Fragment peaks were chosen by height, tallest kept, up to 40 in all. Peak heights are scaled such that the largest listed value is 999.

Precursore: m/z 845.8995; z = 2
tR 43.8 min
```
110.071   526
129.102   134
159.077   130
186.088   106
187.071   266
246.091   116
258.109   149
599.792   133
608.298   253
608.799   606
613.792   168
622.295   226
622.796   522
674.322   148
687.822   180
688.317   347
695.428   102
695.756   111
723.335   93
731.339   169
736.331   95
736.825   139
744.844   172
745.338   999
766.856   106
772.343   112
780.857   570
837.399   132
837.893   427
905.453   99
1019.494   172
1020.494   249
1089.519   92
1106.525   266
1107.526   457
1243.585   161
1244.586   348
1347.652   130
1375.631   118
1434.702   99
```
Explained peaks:
* 187.071 = b(2) +DA
* 258.109 = b(3) +A
* 905.453 = b(8)
* 1019.494 = b(9) +N
* 1106.525 = b(10) +S
* 1243.585 = b(11) +H
* 622.295 = b(11)²⁺
* 687.822 = b(12)²⁺ +M
* 744.844 = b(13)²⁺ +N
* 736.331 = b(13)-NH3²⁺
* 159.077 = a(2)
* 837.399 = prec-NH3²⁺
* 110.071 = immonium H
Candidate: DAASYQRLNSHMNAL
Est. probability: 99%
Competing matches: n/a
Calculated mass: 1689.7893 Da; Precursor mass error: -2.9 ppm; Intensity explained: 27%; Bond coverage: 8 of 14; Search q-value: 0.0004; Measured neutral mass: 1689.784 Da; Order not fixed by the main ion series: D1-A2, S4-L8, A14-L15

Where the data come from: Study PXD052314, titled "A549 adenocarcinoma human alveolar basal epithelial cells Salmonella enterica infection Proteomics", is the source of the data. Species in the dataset: Escherichia coli and Homo sapiens. Sample conditions: strain: A549; material: cells. Note that the peptides were measured with no protease digestion. MS instrument: Orbitrap Exploris 480 | fragmentation: HCD.